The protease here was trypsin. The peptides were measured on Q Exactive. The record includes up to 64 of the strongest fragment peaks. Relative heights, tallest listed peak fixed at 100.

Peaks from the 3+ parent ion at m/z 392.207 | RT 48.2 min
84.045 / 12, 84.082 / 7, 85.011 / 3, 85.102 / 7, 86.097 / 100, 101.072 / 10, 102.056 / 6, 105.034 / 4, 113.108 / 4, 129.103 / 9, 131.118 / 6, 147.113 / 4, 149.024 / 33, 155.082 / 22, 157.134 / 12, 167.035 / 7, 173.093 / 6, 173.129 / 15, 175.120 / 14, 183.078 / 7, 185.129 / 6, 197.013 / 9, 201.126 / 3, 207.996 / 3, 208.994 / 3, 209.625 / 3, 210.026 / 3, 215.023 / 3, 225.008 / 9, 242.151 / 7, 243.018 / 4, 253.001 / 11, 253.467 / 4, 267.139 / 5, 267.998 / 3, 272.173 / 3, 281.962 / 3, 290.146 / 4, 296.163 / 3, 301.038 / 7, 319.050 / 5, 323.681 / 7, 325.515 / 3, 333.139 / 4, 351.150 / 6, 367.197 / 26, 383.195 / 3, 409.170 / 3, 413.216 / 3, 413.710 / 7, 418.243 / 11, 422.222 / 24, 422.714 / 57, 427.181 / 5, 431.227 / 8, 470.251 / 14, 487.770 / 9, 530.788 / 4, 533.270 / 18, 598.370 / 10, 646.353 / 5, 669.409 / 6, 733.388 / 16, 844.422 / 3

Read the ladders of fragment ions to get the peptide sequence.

The neutral mass calculated from the precursor m/z 392.207 and charge 3+ is 1173.599 Da.

We read the y series from the C-terminus, starting from water plus a proton (19.018):
y1 175.120: +156.102 = R
y2 290.146: +115.026 = D
y3 418.243: +128.097 = K
y4 533.270: +115.027 = D
y5 646.353: +113.083 = L/I
y6 733.388: +87.035 = S
Beyond the last y ion, up to the whole peptide (MH+): 441.22 = a gap, left open

What the steps support is [441.22]SLDKDR; they leave the rest open. Each L may be isoleucine.

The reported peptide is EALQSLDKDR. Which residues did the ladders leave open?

441.22 = EALQ (calculated 441.222)
Its calculated mass is 1173.599 Da, and the precursor gives 1173.599.

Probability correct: 0.99
Peak labels: 175.120: y(1) +R, 290.146: y(2) +D, 418.243: y(3) +K, 209.625: y(3)²⁺, 533.270: y(4) +D, 267.139: y(4)²⁺, 646.353: y(5) +L, 323.681: y(5)²⁺, 733.388: y(6) +S, 367.197: y(6)²⁺, 431.227: y(7)²⁺ +Q, 487.770: y(8)²⁺ +L, 325.515: y(8)³⁺, 844.422: y(7)-NH3, 422.222: y(7)-H2O²⁺, 422.714: y(7)-NH3²⁺, 183.078: b(2)-H2O, 296.163: b(3)-H2O, 102.056: a(1), 173.093: a(2), 157.134: int(AL-CO), 173.129: int(SL-CO), 185.129: int(AL), 201.126: int(SL), 242.151: int(LQ), 84.045: Imm-E-H2O, 84.082: Imm-K-NH3, 86.097: Imm-L/I, 101.072: Imm-Q